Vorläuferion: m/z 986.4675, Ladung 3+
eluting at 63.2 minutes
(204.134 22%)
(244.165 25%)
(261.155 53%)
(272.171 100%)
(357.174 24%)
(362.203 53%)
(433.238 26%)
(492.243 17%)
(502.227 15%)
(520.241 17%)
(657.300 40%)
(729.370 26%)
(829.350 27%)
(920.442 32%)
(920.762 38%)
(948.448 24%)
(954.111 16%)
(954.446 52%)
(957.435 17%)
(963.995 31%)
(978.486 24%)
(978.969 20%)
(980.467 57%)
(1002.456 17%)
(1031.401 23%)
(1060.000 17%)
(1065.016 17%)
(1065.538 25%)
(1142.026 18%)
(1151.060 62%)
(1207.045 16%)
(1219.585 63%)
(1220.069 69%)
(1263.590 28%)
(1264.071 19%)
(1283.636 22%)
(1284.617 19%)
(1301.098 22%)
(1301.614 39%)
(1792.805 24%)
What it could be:
1) PTGTYHGDSDLQLDRISVYYNEATGGK - 0.99
Mods: none
Molecular formula: C128H193N35O46
Calculated mass: 2956.3839 Da
Intensity explained: 68%
Bond coverage: 14 of 26
From protein: Tubulin beta chain (TUBB, P07437)
Residues: 32-58
Species: Homo sapiens
Measured neutral mass: 2956.381 Da
Matched peaks:
(204.134 22%) y(2)
(244.165 25%) unassigned
(261.155 53%) y(3)
(272.171 100%) unassigned
(357.174 24%) b(4)
(362.203 53%) y(4)
(433.238 26%) y(5)
(492.243 17%) a(5)
(502.227 15%) b(5)-H2O
(520.241 17%) b(5)
(657.300 40%) b(6)
(729.370 26%) y(13)^2
(829.350 27%) b(8)
(920.442 32%) b(17)-NH3^2
(920.762 38%) unassigned
(948.448 24%) unassigned
(954.111 16%) y(26)^3
(954.446 52%) y(26)^3 M+1
(957.435 17%) unassigned
(963.995 31%) y(17)^2
(978.486 24%) b(18)^2
(978.969 20%) unassigned
(980.467 57%) precursor-H2O^3
(1002.456 17%) y(9)
(1031.401 23%) b(10)
(1060.000 17%) b(19)^2
(1065.016 17%) y(19)^2
(1065.538 25%) unassigned
(1142.026 18%) y(21)-H2O^2
(1151.060 62%) y(21)^2
(1207.045 16%) unassigned
(1219.585 63%) y(22)^2
(1220.069 69%) unassigned
(1263.590 28%) unassigned
(1264.071 19%) unassigned
(1283.636 22%) y(12)-H2O
(1284.617 19%) y(12)-NH3
(1301.098 22%) y(23)^2
(1301.614 39%) y(12)
(1792.805 24%) unassigned

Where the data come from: Species sampled: Homo sapiens. The sample: strain: HEK293; material: cell lysate; extract: GFP-Trap affinity pull-down. Proteins were digested with trypsin. Instrument = Q Exactive HF-X; fragmentation = HCD.